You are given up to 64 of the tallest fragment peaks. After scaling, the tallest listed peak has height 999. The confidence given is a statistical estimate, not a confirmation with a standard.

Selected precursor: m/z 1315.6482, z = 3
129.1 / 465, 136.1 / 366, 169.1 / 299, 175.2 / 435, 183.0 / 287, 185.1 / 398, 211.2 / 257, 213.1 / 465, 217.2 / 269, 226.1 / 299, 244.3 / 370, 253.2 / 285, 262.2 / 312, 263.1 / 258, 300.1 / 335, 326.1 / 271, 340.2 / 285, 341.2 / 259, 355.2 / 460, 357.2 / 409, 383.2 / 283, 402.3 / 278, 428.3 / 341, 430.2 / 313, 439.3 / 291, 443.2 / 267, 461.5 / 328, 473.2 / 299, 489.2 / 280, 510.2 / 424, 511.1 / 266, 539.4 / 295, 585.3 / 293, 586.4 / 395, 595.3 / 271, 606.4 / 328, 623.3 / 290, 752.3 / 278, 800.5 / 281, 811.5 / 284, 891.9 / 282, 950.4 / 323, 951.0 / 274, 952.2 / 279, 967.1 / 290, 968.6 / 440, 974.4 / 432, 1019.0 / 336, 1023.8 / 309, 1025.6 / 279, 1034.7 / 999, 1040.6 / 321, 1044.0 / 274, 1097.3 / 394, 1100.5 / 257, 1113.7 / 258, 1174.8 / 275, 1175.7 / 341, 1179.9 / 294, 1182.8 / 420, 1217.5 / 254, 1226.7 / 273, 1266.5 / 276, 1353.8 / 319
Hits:
1. EADGHLEVTGAHEYGGFEADLHDVGELAPTVAALAALAK (0.90)
Modifications: none; Elemental formula: C174H266N46O59; Calculated mass: 3943.9228 Da; Precursor error: -0.0 ppm; Intensity explained: 25%; Bonds covered: 10 of 38; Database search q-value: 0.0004; Protein match: 3-phosphoshikimate 1-carboxyvinyltransferase (aroA, I7FZ07); Measured neutral mass: 3943.923 Da
Ion assignments: y1-H2O (129.1), Imm-Y (136.1), b2-H2O (183.0), y4 (402.3), y5 (473.2), b5 (510.2), y6 (586.4), a6 (595.3), b6 (623.3), b7 (752.3), b18++ or b27+++ (950.4), b9 (952.2), b28+++ (974.4), y21++ (1023.8), y11 (1025.6), b12 (1217.5)

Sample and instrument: Sample origin: Mycolicibacterium smegmatis. Sample conditions: material: whole cells; medium: Middlebrook 7H9; time: mid-exponential phase (OD600 0.8); genotype: wild type. Enzymatic digestion was performed using trypsin. Source instrument: Orbitrap Fusion. Fragments were measured at unit resolution, so match them within 0.5 m/z.